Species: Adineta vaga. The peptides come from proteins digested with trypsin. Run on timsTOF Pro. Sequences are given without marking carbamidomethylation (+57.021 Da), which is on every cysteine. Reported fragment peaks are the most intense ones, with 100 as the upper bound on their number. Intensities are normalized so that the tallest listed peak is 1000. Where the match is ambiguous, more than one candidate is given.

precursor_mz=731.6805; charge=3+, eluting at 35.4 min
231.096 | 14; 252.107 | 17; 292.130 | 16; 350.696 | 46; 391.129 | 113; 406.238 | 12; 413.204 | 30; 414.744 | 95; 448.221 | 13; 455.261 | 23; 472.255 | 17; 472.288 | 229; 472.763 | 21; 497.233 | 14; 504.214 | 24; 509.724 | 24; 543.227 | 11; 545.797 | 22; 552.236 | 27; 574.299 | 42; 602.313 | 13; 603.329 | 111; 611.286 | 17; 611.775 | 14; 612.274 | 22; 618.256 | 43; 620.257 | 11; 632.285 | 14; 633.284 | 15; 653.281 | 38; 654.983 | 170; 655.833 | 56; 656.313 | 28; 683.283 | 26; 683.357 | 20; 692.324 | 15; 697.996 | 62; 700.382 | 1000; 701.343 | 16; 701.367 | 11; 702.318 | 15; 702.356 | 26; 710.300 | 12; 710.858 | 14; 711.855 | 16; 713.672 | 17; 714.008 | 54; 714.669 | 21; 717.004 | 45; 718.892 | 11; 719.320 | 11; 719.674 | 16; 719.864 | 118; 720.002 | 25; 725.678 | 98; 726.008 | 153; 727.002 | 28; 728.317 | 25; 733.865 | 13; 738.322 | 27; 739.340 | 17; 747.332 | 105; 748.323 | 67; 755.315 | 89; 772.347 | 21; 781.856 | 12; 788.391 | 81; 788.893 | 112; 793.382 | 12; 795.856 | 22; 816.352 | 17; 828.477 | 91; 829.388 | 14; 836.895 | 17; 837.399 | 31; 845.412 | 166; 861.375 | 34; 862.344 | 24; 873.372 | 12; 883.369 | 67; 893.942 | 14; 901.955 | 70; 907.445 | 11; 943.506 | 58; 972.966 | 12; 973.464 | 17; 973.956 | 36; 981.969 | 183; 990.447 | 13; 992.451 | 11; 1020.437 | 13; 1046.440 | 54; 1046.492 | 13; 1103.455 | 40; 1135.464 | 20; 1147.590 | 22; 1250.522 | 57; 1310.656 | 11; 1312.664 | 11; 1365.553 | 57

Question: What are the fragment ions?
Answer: y4 472.288; y5 +M 603.329; y6 +P 700.382; y6 2+ 350.696; y7 +K 828.477; y7 2+ 414.744; y8 +D 943.506; y8 2+ 472.255; y10 +GF 1147.590; y10 2+ 574.299; y11 +Y 1310.656; y11 2+ 655.833; y12 2+ +Q 719.864; y13 2+ +H 788.391; y14 2+ +N 845.412; y15 2+ +I 901.955; y16 2+ +C 981.969; y16 3+ 654.983; y17 2+ +E 1046.492; y17 3+ 697.996; b2 +TE 231.096; b3 +C 391.129; b4 +I 504.214; b5 +N 618.256; b6 +H 755.315; b7 +Q 883.369; b8 +Y 1046.440; b9 +G 1103.455; b9 2+ 552.236; b10 +F 1250.522; b11 +D 1365.553; b11 2+ 683.283; b12 2+ +K 747.332; b13 2+ +P 795.856; b14 2+ +M 861.375; y4-NH3 455.261; y6-NH3 683.357; y12-H2O 2+ 710.858; y14-NH3 2+ 836.895; y16-H2O 2+ 972.966; y16-NH3 2+ 973.464; b9-H2O 2+ 543.227; b12-H2O 2+ 738.322; p-H2O 3+ 725.678; p-NH3 3+ 726.008; internal NH 252.107; internal QY 292.130; internal GFDK 448.221; y13 2+ iso1 788.893; y14-NH3 2+ iso1 837.399

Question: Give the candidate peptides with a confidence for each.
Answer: TECINHQYGFDKPMPVTR [very strong]